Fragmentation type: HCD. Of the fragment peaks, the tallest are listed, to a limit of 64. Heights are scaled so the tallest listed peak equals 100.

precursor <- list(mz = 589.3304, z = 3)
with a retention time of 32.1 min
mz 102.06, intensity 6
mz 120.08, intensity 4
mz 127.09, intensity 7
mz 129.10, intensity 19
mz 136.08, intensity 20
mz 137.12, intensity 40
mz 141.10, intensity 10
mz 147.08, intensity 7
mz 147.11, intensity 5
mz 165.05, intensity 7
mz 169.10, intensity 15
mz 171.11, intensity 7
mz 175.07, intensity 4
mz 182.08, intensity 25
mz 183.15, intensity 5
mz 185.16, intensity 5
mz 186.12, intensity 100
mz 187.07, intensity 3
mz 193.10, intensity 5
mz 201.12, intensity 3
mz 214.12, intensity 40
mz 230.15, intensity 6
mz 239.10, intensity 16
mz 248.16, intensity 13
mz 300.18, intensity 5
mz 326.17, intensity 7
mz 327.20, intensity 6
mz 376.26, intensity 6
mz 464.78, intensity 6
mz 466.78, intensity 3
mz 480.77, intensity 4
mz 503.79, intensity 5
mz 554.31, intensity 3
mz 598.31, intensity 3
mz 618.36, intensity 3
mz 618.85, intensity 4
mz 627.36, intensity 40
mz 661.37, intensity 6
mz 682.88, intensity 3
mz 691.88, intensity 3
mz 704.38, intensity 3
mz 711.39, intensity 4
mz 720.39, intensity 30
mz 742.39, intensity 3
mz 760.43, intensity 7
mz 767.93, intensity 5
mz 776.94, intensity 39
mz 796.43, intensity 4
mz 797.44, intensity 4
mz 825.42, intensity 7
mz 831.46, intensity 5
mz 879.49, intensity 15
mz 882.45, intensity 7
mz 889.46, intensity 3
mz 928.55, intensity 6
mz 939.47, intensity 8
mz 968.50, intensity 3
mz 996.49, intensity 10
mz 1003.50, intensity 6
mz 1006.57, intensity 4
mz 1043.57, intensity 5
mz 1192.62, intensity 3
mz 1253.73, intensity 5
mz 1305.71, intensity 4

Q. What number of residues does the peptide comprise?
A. It has 16 residues.

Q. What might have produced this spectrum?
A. NVIGEPIDERGPIKTK [99%]

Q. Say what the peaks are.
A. 147.11 y1, 248.16 y2, 376.26 y3, 928.55 y8, 464.78 y8^2, 1043.57 y9, 1253.73 y11, 627.36 y11^2, 691.88 y12^2, 720.39 y13^2, 776.94 y14^2, 214.12 b2, 327.20 b3, 129.10 y1-H2O, 230.15 y2-H2O, 618.36 y11-H2O^2, 618.85 y11-NH3^2, 682.88 y12-H2O^2, 711.39 y13-H2O^2, 767.93 y14-H2O^2, 186.12 a2, 171.11 int(IG), 187.07 int(GE), 326.17 int(PID), 102.06 imm. E

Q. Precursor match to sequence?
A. Expected m/z 589.3317; deviation -2.3 ppm.

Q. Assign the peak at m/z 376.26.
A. Peak at m/z 376.26, assigned y3: the last 3 residues (KTK), charge 1+.